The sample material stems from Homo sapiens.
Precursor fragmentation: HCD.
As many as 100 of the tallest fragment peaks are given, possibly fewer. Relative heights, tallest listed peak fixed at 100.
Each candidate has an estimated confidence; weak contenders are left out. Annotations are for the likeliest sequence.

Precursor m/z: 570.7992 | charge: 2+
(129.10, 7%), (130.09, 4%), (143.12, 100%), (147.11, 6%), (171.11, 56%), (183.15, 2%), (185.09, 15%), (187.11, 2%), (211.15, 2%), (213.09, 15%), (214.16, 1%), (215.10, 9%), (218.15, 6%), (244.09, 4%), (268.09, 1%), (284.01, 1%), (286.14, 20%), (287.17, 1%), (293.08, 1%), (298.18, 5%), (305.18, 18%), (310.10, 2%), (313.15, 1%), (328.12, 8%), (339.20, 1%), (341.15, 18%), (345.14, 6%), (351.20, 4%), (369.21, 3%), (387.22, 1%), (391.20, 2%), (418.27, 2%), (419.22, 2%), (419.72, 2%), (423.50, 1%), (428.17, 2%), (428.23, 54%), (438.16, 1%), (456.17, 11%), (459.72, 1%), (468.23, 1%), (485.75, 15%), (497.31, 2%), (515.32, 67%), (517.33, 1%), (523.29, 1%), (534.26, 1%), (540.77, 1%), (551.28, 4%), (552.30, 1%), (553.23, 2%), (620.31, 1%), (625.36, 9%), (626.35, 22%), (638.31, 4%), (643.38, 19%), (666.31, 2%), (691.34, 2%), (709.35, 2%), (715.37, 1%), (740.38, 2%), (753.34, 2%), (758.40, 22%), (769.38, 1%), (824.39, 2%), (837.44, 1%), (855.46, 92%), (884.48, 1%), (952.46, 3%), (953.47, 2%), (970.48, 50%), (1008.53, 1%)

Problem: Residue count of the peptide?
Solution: 11 residues in total.

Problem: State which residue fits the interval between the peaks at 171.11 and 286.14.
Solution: Subtraction gives 115.03, which matches the residue mass of aspartate (D) (115.03).

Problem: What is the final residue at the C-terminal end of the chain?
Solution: Lysine, i.e. K.

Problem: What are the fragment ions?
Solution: 129.10 is y1-18 | 130.09 is y1-17 | 143.12 is a2 | 147.11 is y1 | 171.11 is b2 | 183.15 is int. PL-28 | 185.09 is int. DP-28 | 187.11 is int. VD-28 | 211.15 is int. PL | 213.09 is int. DP | 215.10 is int. VD | 218.15 is y2 | 244.09 is int. DQ | 286.14 is b3 | 287.17 is y3-18 | 298.18 is int. PLS | 305.18 is y3 | 328.12 is int. DPD | 339.20 is int. QPL | 341.15 is int. PDQ | 369.21 is int. PLSA | 418.27 is y4 | 419.22 is y8-18^2 | 419.72 is y8-17^2 | 428.23 is y8^2 | 456.17 is int. DPDQ | 485.75 is y9^2 | 497.31 is y5-18 | 515.32 is y5 | 551.28 is int. PDQPL | 625.36 is y6-18 | 626.35 is y6-17 | 638.31 is int. PDQPLS | 643.38 is y6 | 758.40 is y7 | 837.44 is y8-18 | 855.46 is y8 | 970.48 is y9

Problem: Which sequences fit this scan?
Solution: AVDPDQPLSAK
Probability: 99%

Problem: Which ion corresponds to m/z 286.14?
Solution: m/z 286.14 represents b3, namely the first 3 residues (AVD), charge 1+.

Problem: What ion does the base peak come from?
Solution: m/z 143.12 is labelled a2, which refers to the first 2 residues (AV), charge 1+, minus CO.